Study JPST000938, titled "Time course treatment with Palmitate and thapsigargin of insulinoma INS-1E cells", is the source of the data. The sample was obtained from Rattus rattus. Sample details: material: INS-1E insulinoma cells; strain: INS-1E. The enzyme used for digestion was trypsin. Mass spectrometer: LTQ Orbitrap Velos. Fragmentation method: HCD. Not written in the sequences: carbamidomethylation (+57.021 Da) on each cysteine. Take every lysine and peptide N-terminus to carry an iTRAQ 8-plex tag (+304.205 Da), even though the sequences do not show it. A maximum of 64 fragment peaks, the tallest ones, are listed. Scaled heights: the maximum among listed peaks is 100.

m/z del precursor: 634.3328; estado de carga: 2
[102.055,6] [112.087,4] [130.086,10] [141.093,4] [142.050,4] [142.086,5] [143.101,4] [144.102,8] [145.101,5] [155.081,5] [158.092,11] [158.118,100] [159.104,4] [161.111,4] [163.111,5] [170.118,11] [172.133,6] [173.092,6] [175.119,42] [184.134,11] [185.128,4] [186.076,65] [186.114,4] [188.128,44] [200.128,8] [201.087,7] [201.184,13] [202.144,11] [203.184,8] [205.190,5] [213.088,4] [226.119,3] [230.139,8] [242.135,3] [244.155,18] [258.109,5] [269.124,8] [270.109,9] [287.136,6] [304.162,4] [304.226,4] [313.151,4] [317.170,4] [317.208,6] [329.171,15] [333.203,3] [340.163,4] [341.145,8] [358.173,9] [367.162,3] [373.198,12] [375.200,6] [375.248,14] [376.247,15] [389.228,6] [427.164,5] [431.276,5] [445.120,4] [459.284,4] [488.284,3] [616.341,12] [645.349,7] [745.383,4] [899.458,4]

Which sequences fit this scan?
{"AM(+15.99)EGAIAER": "99%"}

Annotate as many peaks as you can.
y(1) 175.119, b(1) 376.247, y(7)^2 373.198, y(6) 616.341, y(1)-NH3 158.092, y(3)-NH3 358.173, b(4)-CH4SO 645.349, y(3) 375.200, y(2)-NH3 287.136, Imm-E 102.055, Imm-R-NH3 112.087, b(2)-CH4SO 459.284, y(7) 745.383, y(2) 304.162, y(4) 488.284

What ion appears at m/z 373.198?
Ion y(7)^2 is the peak at m/z 373.198: the last 7 residues (EGAIAER), charge 2+.

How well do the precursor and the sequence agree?
Error in ppm: -2.7 (calculated m/z 634.3345).

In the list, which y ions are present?
y1, y2, y3, y4, y6 and y7.

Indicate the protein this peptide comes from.
Zinc finger protein ZPR1 (Zpr1, A6J476, Rattus norvegicus), residues 166 to 174.